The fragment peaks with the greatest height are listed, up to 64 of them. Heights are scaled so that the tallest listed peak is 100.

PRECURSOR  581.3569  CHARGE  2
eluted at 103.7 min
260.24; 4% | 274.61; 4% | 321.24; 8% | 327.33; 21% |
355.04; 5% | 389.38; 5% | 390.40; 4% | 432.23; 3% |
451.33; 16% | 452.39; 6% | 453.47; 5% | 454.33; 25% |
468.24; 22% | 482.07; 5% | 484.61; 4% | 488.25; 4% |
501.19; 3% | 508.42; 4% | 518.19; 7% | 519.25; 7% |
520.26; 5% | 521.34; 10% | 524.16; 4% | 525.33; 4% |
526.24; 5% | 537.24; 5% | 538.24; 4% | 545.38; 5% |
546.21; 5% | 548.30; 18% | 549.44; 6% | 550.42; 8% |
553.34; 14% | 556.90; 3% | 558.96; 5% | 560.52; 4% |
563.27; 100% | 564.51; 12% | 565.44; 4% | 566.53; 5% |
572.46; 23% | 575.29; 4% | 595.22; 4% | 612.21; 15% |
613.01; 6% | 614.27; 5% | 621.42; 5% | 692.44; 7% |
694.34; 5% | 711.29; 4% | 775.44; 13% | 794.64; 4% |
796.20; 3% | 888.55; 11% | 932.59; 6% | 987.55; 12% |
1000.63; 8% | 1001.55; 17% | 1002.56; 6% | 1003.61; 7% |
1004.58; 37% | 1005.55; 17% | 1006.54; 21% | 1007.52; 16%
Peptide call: [TMTpro]-GWLNIVR (90%)
Modified residues: a TMTpro tag on the N-terminus
Matched intensity: 14%
Cleavages seen: 5 of 6
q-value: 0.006
Neutral mass: 1160.699 Da
Order taken from the database: G1-W2
Assigned peaks:
501.19 y4
548.30 b2
549.44 b2 isotope
572.46 precursor-H2O++
614.27 y5
775.44 b4
888.55 b5
987.55 b6

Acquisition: Organism(s): Homo sapiens. Sample details: strain: HEK293; material: streptavidin pulldown of cell lysate; extract: biotinylated proteins (BASU proximity labelling, streptavidin enrichment); mixed conditions: ZIKV sfRNA-BoxB or control RNA motif, Zika virus or mock infection. Protease: trypsin. How were the spectra acquired? On Q Exactive HF, using CID. Fragment masses are of low resolution, good to about 0.5 m/z.